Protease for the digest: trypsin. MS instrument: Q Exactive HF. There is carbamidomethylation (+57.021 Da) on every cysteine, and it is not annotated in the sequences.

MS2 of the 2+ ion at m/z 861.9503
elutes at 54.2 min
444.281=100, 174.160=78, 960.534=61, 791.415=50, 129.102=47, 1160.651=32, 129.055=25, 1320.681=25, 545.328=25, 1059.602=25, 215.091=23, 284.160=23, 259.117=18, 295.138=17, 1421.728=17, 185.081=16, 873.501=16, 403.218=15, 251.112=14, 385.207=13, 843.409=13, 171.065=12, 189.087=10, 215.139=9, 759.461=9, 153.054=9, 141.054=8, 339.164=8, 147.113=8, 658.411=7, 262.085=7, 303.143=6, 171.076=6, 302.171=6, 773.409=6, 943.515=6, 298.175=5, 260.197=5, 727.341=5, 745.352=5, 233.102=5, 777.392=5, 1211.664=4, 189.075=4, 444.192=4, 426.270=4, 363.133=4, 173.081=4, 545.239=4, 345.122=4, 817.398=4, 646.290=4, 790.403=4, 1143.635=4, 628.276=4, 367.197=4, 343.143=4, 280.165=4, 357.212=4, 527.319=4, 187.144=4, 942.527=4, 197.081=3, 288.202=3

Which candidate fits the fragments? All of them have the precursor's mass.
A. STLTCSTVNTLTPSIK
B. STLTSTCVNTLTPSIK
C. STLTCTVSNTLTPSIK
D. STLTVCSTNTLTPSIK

Answer: C

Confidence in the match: 0.99
Identified fragments: 147.113 y1, 260.197 y2, 444.281 y4, 545.328 y5, 658.411 y6, 759.461 y7, 873.501 y8, 960.534 y9, 1059.602 y10, 1160.651 y11, 1320.681 y12, 1421.728 y13, 189.087 b2, 302.171 b3, 403.218 b4, 129.102 y1-H2O, 426.270 y4-H2O, 527.319 y5-H2O, 942.527 y9-H2O, 943.515 y9-NH3, 171.076 b2-H2O, 284.160 b3-H2O, 385.207 b4-H2O, 545.239 b5-H2O, 646.290 b6-H2O, 745.352 b7-H2O, 187.144 internal TL-CO, 215.139 internal TL, 262.085 internal TC, 280.165 internal PSI-H2O, 298.175 internal PSI, 345.122 internal TCT-H2O, 363.133 internal TCT